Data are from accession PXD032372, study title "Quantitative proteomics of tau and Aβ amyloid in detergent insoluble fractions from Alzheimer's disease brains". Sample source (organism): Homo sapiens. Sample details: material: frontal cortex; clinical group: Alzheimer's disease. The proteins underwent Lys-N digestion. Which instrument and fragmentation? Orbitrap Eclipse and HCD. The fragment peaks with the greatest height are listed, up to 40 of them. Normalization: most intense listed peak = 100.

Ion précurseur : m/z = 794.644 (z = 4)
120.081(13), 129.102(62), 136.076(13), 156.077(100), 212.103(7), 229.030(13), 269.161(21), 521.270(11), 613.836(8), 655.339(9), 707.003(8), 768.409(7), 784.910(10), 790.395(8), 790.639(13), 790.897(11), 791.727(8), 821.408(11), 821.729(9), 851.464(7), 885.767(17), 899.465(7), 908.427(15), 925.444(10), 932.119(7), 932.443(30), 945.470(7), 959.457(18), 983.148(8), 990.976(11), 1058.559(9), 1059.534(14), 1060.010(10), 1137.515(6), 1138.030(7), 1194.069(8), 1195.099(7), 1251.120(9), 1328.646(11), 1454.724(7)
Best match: KTAGYPNVNIHNFTTSWRDGMAFNALIH
Posterior probability: 0.90
Modifications: none; Formula: C143H211N41O40S; Calculated monoisotopic mass: 3174.5458 Da; Share of listed intensity explained: 53%; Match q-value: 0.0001; Protein: Spectrin beta chain, non-erythrocytic 1 (SPTBN1, Q01082); Location: 186-213; Protein's organism: Homo sapiens; Measured neutral mass: 3174.547 Da; Stretches of unproven order: K1-Y5, P6-N9, F13-A22, F23-N24
Fragment annotation: 156.077 y(1) +H, 269.161 y(2) +I, 990.976 y(17)++, 885.767 y(23)+++, 521.270 b(5), 945.470 b(9), 1058.559 b(10) +I, 655.339 b(12)++ +HN, 821.408 b(22)+++, 908.427 b(24)+++ +FN, 932.119 b(25)+++ +A, 768.409 y(7)-NH3, 925.444 y(16)-NH3++, 790.395 p-NH3++++, 212.103 int. PN, 120.081 imm F, 136.076 imm Y, 790.639 p-NH3++++ isotope, 790.897 p-NH3++++ 2nd isotope